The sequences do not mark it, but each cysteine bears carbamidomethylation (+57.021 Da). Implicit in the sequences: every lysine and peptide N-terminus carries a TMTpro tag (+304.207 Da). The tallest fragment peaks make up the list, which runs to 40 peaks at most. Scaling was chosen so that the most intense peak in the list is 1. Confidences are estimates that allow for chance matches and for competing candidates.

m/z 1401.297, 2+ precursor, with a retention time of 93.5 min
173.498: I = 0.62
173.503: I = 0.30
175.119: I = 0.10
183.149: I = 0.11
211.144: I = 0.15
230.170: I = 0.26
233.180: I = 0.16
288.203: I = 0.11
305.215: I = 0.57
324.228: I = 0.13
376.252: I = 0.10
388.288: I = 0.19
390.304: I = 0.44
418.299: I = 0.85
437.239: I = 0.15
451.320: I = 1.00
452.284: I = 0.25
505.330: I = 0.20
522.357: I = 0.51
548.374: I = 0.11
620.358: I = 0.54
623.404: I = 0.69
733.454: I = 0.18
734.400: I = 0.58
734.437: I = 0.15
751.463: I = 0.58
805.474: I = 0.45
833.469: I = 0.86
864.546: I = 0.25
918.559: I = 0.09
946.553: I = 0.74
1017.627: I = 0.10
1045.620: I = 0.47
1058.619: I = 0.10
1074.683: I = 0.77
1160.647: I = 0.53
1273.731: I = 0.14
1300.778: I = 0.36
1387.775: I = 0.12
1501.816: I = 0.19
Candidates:
#1 ISDNVLVDINNPEPLIQTAK (secure, 99%)
PTMs: only the fixed ones
Chemical formula: C112[13C]14H211N27[15N]4O39
Share of listed intensity explained: 86%
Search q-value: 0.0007
Neutral mass: 2800.579 Da
Annotated peaks:
y1: 451.320
b5: 833.469
b1: 418.299
y7: 1074.683
b6: 946.553
y3: 623.404
y4: 751.463
b4: 734.400
intact tag: 305.215
b3: 620.358
b8: 1160.647
y2: 522.357
b7: 1045.620
a5: 805.474
a1: 390.304
y9: 1300.778
y5: 864.546
int(PLIQ): 452.284
b2: 505.330
b11: 1501.816
y4-H2O: 733.454
int(PL): 211.144
int(PEPL): 437.239
y4-NH3: 734.437
b9: 1273.731
int(PLI): 324.228
b10: 1387.775
int(PL-CO): 183.149
a7: 1017.627
a6: 918.559

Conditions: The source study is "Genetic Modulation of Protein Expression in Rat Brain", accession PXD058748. The sample under study is from Rattus norvegicus. Recorded for this sample: material: whole brain. Digest: trypsin. The instrument in this experiment was Orbitrap Fusion; ions were fragmented by HCD.